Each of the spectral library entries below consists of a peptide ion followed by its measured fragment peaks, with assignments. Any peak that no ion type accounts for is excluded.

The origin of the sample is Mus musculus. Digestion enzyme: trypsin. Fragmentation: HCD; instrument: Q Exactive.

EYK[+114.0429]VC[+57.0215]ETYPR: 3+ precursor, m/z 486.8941
- MZ = 102.055 abundance = 31 label = a1
- MZ = 112.087 abundance = 4 label = Imm-R-NH3
- MZ = 133.043 abundance = 69 label = Imm-C(cam)
- MZ = 136.076 abundance = 54 label = Imm-Y
- MZ = 158.092 abundance = 4 label = y1-NH3
- MZ = 175.119 abundance = 34 label = y1
- MZ = 255.145 abundance = 31 label = y2-NH3
- MZ = 262.085 abundance = 8 label = internal C[+57.0215]E-CO
- MZ = 265.118 abundance = 31 label = a2
- MZ = 272.171 abundance = 85 label = y2
- MZ = 275.102 abundance = 10 label = b2-H2O
- MZ = 290.079 abundance = 11 label = internal C[+57.0215]E
- MZ = 314.218 abundance = 8 label = internal K[+114.0429]V-CO
- MZ = 342.211 abundance = 14 label = internal K[+114.0429]V
- MZ = 404.174 abundance = 14 label = y6-H2O^2+
- MZ = 413.180 abundance = 13 label = y6^2+
- MZ = 435.235 abundance = 59 label = y3
- MZ = 517.241 abundance = 70 label = b3-H2O
- MZ = 535.250 abundance = 8 label = b3
- MZ = 536.282 abundance = 100 label = y4
- MZ = 616.309 abundance = 37 label = b4-H2O
- MZ = 647.315 abundance = 22 label = y5-H2O
- MZ = 665.324 abundance = 73 label = y5
- MZ = 807.344 abundance = 13 label = y6-H2O
- MZ = 808.327 abundance = 4 label = y6-NH3
- MZ = 825.356 abundance = 51 label = y6
- MZ = 924.419 abundance = 10 label = y7
Probability correct: 99%

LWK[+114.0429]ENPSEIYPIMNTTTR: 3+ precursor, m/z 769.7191
- MZ = 159.091 abundance = 4 label = Imm-W
- MZ = 175.119 abundance = 3 label = y1
- MZ = 183.149 abundance = 9 label = internal PI-CO
- MZ = 211.143 abundance = 6 label = internal PI
- MZ = 272.173 abundance = 11 label = a2
- MZ = 296.125 abundance = 1 label = internal PSE-H2O
- MZ = 300.170 abundance = 5 label = b2
- MZ = 314.136 abundance = 3 label = internal PSE
- MZ = 372.188 abundance = 1 label = internal K[+114.0429]E
- MZ = 427.218 abundance = 3 label = internal PSEI
- MZ = 467.244 abundance = 20 label = y8^2+
- MZ = 476.237 abundance = 2 label = b7-H2O^2+
- MZ = 478.262 abundance = 1 label = y4
- MZ = 486.232 abundance = 3 label = internal K[+114.0429]EN
- MZ = 540.757 abundance = 5 label = b8-H2O^2+
- MZ = 542.307 abundance = 3 label = b3
- MZ = 548.776 abundance = 8 label = y9^2+
- MZ = 549.766 abundance = 7 label = b8^2+
- MZ = 592.304 abundance = 11 label = y5
- MZ = 606.309 abundance = 3 label = b9^2+
- MZ = 723.344 abundance = 21 label = y6
- MZ = 785.388 abundance = 4 label = b5
- MZ = 836.426 abundance = 10 label = y7
- MZ = 916.458 abundance = 4 label = y8-NH3
- MZ = 933.481 abundance = 100 label = y8
- MZ = 1080.509 abundance = 4 label = b8-H2O
- MZ = 1081.511 abundance = 4 label = b8-H2O isotope
- MZ = 1096.542 abundance = 17 label = y9
- MZ = 1098.527 abundance = 16 label = b8
- MZ = 1193.598 abundance = 1 label = b9-H2O
- MZ = 1194.587 abundance = 1 label = b9-NH3
- MZ = 1209.626 abundance = 5 label = y10
- MZ = 1211.599 abundance = 11 label = b9
- MZ = 1374.672 abundance = 3 label = b10
Probability correct: 99%

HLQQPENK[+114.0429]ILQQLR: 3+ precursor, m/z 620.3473
- MZ = 175.119 abundance = 22 label = y1
- MZ = 223.155 abundance = 21 label = a2
- MZ = 227.102 abundance = 12 label = internal PE
- MZ = 242.150 abundance = 4 label = internal LQ
- MZ = 251.149 abundance = 32 label = b2
- MZ = 288.203 abundance = 5 label = y2
- MZ = 361.198 abundance = 19 label = b3-H2O
- MZ = 370.206 abundance = 7 label = internal LQQ
- MZ = 379.207 abundance = 8 label = b3
- MZ = 416.261 abundance = 7 label = y3
- MZ = 507.264 abundance = 57 label = b4
- MZ = 536.762 abundance = 13 label = b8-NH3^2+
- MZ = 544.319 abundance = 40 label = y4
- MZ = 545.277 abundance = 17 label = b8^2+
- MZ = 657.404 abundance = 100 label = y5
- MZ = 668.370 abundance = 14 label = y10-NH3^2+
- MZ = 676.884 abundance = 8 label = y10^2+
- MZ = 696.366 abundance = 5 label = internal PENK[+114.0429]I
- MZ = 733.355 abundance = 15 label = b6
- MZ = 753.457 abundance = 5 label = y6-NH3
- MZ = 770.488 abundance = 59 label = y6
- MZ = 847.411 abundance = 16 label = b7
- MZ = 1012.630 abundance = 5 label = y7
- MZ = 1352.776 abundance = 6 label = y10
Probability correct: 99%

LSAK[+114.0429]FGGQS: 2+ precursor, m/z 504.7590
- MZ = 84.045 abundance = 1 label = Imm-Q-NH3
- MZ = 86.097 abundance = 100 label = Imm-L/I
- MZ = 87.056 abundance = 1 label = internal GG-CO
- MZ = 101.071 abundance = 5 label = Imm-Q
- MZ = 106.050 abundance = 8 label = y1
- MZ = 115.050 abundance = 5 label = internal GG
- MZ = 120.081 abundance = 2 label = Imm-F
- MZ = 131.081 abundance = 1 label = internal SA-CO
- MZ = 159.077 abundance = 1 label = internal SA
- MZ = 173.128 abundance = 16 label = a2
- MZ = 183.113 abundance = 6 label = b2-H2O
- MZ = 186.088 abundance = 2 label = internal GQ
- MZ = 201.124 abundance = 15 label = b2
- MZ = 216.097 abundance = 3 label = y2-H2O
- MZ = 217.081 abundance = 4 label = y2-NH3
- MZ = 243.108 abundance = 3 label = internal GGQ
- MZ = 254.150 abundance = 4 label = b3-H2O
- MZ = 274.103 abundance = 2 label = y3-NH3
- MZ = 314.182 abundance = 1 label = internal AK[+114.0429]
- MZ = 330.138 abundance = 1 label = y4-H2O
- MZ = 331.123 abundance = 2 label = y4-NH3
- MZ = 390.177 abundance = 3 label = internal FGGQ
- MZ = 401.212 abundance = 6 label = internal SAK[+114.0429]
- MZ = 461.251 abundance = 3 label = internal AK[+114.0429]F
- MZ = 477.210 abundance = 1 label = y5-H2O
- MZ = 478.193 abundance = 2 label = y5-NH3
- MZ = 495.220 abundance = 6 label = y5
- MZ = 514.296 abundance = 3 label = b4
- MZ = 548.280 abundance = 1 label = internal SAK[+114.0429]F
- MZ = 661.365 abundance = 1 label = b5
- MZ = 720.330 abundance = 1 label = y6-NH3
- MZ = 737.354 abundance = 1 label = y6
- MZ = 790.382 abundance = 3 label = y7-H2O
- MZ = 791.367 abundance = 1 label = y7-NH3
- MZ = 808.392 abundance = 5 label = y7
- MZ = 895.426 abundance = 3 label = y8
Probability correct: 99%

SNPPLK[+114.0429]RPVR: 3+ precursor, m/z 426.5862
- MZ = 174.088 abundance = 4 label = a2
- MZ = 175.119 abundance = 14 label = y1
- MZ = 185.056 abundance = 8 label = b2-NH3
- MZ = 186.123 abundance = 3 label = y3^2+
- MZ = 202.082 abundance = 14 label = b2
- MZ = 271.140 abundance = 6 label = a3
- MZ = 327.210 abundance = 2 label = y7^3+
- MZ = 359.561 abundance = 34 label = y8^3+
- MZ = 371.240 abundance = 3 label = y3
- MZ = 441.781 abundance = 2 label = y6^2+
- MZ = 481.799 abundance = 3 label = y7-NH3^2+
- MZ = 490.311 abundance = 42 label = y7^2+
- MZ = 530.322 abundance = 10 label = y8-NH3^2+
- MZ = 538.838 abundance = 100 label = y8^2+
- MZ = 552.314 abundance = 36 label = b9^2+
Probability correct: 99%

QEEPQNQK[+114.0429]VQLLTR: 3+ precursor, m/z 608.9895
- MZ = 175.118 abundance = 17 label = y1
- MZ = 198.123 abundance = 4 label = internal PQ-CO
- MZ = 226.118 abundance = 24 label = internal PQ
- MZ = 230.114 abundance = 13 label = a2
- MZ = 240.097 abundance = 12 label = b2-H2O
- MZ = 241.081 abundance = 28 label = b2-NH3
- MZ = 243.108 abundance = 6 label = internal QN
- MZ = 258.108 abundance = 12 label = b2
- MZ = 259.139 abundance = 3 label = y2-NH3
- MZ = 276.167 abundance = 22 label = y2
- MZ = 306.695 abundance = 8 label = y5-H2O^2+
- MZ = 340.161 abundance = 11 label = internal PQN
- MZ = 342.213 abundance = 4 label = internal K[+114.0429]V
- MZ = 369.139 abundance = 22 label = b3-H2O
- MZ = 387.150 abundance = 9 label = b3
- MZ = 389.249 abundance = 33 label = y3
- MZ = 468.221 abundance = 13 label = internal PQNQ
- MZ = 485.245 abundance = 9 label = internal NQK[+114.0429]
- MZ = 502.333 abundance = 45 label = y4
- MZ = 539.750 abundance = 4 label = b8-H2O^2+
- MZ = 541.324 abundance = 4 label = y8-H2O^2+
- MZ = 541.822 abundance = 7 label = y8-NH3^2+
- MZ = 550.332 abundance = 8 label = y8^2+
- MZ = 594.248 abundance = 12 label = b5-H2O
- MZ = 602.985 abundance = 11 label = precursor-H2O^3+
- MZ = 607.355 abundance = 4 label = y9^2+
- MZ = 613.366 abundance = 13 label = y5-NH3
- MZ = 630.392 abundance = 100 label = y5
- MZ = 708.294 abundance = 8 label = b6-H2O
- MZ = 710.357 abundance = 10 label = internal PQNQK[+114.0429]
- MZ = 711.391 abundance = 14 label = y11-NH3^2+
- MZ = 719.909 abundance = 39 label = y11^2+
- MZ = 729.460 abundance = 78 label = y6
- MZ = 809.422 abundance = 3 label = internal PQNQK[+114.0429]V
- MZ = 836.355 abundance = 14 label = b7-H2O
- MZ = 837.339 abundance = 11 label = b7-NH3
- MZ = 854.369 abundance = 7 label = b7
- MZ = 971.601 abundance = 17 label = y7
- MZ = 1099.651 abundance = 4 label = y8
Probability correct: 99%